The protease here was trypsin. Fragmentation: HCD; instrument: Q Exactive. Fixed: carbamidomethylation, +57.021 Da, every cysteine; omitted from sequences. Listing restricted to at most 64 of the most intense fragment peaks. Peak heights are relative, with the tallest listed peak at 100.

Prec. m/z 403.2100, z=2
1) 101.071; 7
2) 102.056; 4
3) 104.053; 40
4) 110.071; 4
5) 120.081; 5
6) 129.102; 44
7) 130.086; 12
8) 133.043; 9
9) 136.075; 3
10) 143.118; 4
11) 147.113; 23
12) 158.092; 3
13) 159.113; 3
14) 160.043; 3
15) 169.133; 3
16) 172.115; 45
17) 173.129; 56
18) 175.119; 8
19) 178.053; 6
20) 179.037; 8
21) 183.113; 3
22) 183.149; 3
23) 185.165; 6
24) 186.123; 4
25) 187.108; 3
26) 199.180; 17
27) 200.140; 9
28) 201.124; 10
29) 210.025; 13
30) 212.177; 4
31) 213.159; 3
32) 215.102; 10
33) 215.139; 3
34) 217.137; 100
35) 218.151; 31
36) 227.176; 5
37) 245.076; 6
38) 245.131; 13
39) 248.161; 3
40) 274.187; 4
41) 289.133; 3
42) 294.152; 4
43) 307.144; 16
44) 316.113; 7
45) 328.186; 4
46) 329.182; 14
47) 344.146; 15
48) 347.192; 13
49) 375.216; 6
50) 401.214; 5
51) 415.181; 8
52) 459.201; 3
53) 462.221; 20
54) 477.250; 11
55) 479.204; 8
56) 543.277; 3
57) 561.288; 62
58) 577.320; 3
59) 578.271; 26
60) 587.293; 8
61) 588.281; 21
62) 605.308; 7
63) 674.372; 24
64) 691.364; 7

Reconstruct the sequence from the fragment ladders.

At charge 2+, a precursor m/z of 403.2100 gives a neutral mass of 804.405 Da.

y series, C-terminal residue first, counted from water plus a proton (19.018):
y1 147.113: +128.095 = K
y2 218.151: +71.038 = A
y3 347.192: +129.041 = E
y4 462.221: +115.029 = D
y5 561.288: +99.067 = V
y6 674.372: +113.084 = L/I
Subtract the last y ion from the whole peptide (MH+): 131.04 = M

The peptide matched here is MIVDEAK; its mass is calculated as 804.405 Da. Telling L from I takes more than these masses.

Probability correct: 0.99
Assignments: 102.06: E immonium | 104.05: M immonium | 129.10: y1-H2O | 130.09: y1-NH3 | 147.11: y1 | 185.17: int IV-CO | 187.11: int VD-CO | 200.14: y2-H2O | 201.12: y2-NH3 | 213.16: int IV | 215.10: int VD | 217.14: a2 | 218.15: y2 | 245.08: int DE | 245.13: b2 | 316.11: int DEA | 328.19: int IVD | 329.18: y3-H2O | 344.15: int VDE | 347.19: y3 | 415.18: int VDEA | 462.22: y4 | 543.28: y5-H2O | 561.29: y5 | 674.37: y6